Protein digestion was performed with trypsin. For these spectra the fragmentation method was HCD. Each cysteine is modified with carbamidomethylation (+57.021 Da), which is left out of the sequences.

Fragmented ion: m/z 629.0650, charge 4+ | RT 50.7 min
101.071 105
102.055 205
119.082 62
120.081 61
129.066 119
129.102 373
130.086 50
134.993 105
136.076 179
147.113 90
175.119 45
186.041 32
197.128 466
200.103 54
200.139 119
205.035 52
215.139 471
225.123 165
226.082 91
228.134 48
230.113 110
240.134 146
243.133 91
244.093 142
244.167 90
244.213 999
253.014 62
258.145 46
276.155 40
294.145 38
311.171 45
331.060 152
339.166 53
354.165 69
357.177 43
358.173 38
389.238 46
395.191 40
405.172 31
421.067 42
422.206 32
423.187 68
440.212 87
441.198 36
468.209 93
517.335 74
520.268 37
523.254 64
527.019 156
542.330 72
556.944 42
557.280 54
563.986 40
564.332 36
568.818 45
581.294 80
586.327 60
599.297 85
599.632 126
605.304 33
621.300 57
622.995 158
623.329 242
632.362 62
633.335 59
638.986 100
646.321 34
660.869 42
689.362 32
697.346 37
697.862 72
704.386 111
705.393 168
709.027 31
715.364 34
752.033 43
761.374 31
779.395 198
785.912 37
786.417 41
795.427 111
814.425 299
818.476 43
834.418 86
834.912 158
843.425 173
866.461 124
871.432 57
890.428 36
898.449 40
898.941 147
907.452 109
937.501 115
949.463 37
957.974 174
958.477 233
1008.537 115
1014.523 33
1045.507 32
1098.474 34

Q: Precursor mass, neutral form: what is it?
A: 2512.231 Da; that is (m/z − 1.00728) times 4.

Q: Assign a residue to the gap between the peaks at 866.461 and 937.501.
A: Taking the difference yields 71.040, in agreement with alanine (A), residue mass 71.037.

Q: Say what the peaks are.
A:
a2: 215.139
y1-H2O: 129.102
y16++ isotope: 958.477
a1: 102.055
y13++: 779.395
Imm-Y: 136.076
y16++: 957.974
y14++: 843.425
b2-H2O: 225.123
y14-NH3++: 834.912
y15-NH3++: 898.941
y7: 866.461
y8: 937.501
y9: 1008.537
y6: 795.427
y15++: 907.452
Imm-Q: 101.071
y16+++: 638.986
b4-H2O: 468.209
b2: 243.133
y1: 147.113
y14-H2O++: 834.418
b5: 599.297
b5-H2O: 581.294
y4: 517.335
y12++: 697.862
b3-H2O: 354.165
y5: 632.362
y11++: 633.335
internal IEN-H2O: 339.166
y1-NH3: 130.086
y3: 389.238
y2-H2O: 258.145
y10++: 568.818
internal IEN: 357.177
y15-H2O++: 898.449
y2: 276.155
internal TQQ: 358.173
y16-NH3++: 949.463
y17++: 1014.523
y15+++: 605.304

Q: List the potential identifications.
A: EIENLTQQYEEKAAAYDKLEK (very high, 99%)

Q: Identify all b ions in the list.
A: b2 and b5.

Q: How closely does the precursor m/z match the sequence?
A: The deviation from the calculated m/z of 629.0656 is -1.0 ppm.